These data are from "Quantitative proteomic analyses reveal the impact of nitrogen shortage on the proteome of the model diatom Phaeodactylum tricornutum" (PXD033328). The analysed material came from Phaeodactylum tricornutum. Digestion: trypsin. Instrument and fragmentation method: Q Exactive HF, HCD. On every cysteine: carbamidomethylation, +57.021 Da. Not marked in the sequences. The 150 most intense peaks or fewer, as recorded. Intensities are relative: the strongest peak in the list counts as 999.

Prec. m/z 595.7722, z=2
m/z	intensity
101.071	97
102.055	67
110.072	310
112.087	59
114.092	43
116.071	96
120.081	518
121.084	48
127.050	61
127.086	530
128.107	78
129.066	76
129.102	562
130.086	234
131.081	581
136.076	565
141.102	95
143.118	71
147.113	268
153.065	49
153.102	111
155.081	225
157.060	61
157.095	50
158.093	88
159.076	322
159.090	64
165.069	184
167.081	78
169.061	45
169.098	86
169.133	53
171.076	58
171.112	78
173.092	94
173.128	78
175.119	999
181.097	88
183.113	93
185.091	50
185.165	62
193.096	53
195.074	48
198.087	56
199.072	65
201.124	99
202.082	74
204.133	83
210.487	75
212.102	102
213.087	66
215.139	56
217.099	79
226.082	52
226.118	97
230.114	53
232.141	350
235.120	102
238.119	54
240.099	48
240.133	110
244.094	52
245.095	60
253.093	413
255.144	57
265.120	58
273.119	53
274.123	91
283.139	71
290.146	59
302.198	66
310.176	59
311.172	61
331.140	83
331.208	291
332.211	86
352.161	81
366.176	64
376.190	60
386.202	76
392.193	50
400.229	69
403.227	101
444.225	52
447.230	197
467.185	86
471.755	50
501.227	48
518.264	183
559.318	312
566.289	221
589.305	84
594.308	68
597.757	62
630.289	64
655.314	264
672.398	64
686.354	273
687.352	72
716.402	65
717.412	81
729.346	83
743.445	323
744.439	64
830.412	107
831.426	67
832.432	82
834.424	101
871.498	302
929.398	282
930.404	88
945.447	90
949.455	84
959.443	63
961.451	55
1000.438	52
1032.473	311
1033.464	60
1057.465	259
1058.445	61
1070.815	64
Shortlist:
1) SASDTYYLDR: almost certain
Modifications: none
Formula: C51H75N13O20
Calculated monoisotopic mass: 1189.5251 Da
Backbone bonds with an ion: 8 of 9
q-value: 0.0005
Protein: phenylalanine--tRNA ligase (PTTT1_LOCUS8898, A0A8J9X231)
Protein's organism: Phaeodactylum tricornutum
Residues the ladder does not order: S1-A2
Assignments: R-NH3 immonium = 112.087; a2 = 131.081; Y immonium = 136.076; y1-NH3 = 158.093; b2 = 159.076; y1 = 175.119; y2-NH3 = 273.119; y2 = 290.146; y3-NH3 = 386.202; y3 = 403.227; y4 = 566.289; y5 = 729.346; y6 = 830.412; y7 = 945.447; y8 = 1032.473